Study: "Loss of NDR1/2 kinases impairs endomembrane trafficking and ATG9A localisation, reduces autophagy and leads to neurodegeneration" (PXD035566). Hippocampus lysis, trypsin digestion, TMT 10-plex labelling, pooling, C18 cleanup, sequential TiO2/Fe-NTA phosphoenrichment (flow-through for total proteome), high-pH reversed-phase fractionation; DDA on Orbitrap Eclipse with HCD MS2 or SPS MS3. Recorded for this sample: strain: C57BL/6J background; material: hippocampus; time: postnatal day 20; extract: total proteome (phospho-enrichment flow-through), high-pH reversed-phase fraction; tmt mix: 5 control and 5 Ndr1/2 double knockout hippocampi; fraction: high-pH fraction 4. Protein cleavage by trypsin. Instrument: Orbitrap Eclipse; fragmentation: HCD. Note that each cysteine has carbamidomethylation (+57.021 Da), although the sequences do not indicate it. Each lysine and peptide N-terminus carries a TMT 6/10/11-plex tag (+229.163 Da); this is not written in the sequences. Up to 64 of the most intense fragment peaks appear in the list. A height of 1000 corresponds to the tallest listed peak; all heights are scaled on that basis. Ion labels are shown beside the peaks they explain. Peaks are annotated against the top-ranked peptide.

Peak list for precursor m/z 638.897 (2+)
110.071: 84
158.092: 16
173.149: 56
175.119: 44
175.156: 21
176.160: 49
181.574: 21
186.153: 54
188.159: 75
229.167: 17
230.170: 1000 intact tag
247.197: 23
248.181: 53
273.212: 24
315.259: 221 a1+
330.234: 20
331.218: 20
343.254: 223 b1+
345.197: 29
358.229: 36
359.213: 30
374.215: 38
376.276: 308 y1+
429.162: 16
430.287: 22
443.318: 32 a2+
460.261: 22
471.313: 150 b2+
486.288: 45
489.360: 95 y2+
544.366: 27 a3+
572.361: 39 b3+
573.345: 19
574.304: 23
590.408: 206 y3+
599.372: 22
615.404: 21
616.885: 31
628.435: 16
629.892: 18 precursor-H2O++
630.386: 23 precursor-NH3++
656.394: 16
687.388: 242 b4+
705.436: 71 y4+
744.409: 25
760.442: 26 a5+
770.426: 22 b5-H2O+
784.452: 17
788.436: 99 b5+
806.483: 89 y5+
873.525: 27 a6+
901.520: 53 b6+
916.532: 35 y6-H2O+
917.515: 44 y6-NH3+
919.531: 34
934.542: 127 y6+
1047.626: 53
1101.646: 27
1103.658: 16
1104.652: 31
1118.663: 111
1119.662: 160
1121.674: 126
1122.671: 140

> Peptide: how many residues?
It contains 7 residues.

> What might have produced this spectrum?
1) IQTDTLK (confidence 99%)

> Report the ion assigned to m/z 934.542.
The ion y6+ accounts for m/z 934.542: the last 6 residues (QTDTLK), charge 1+.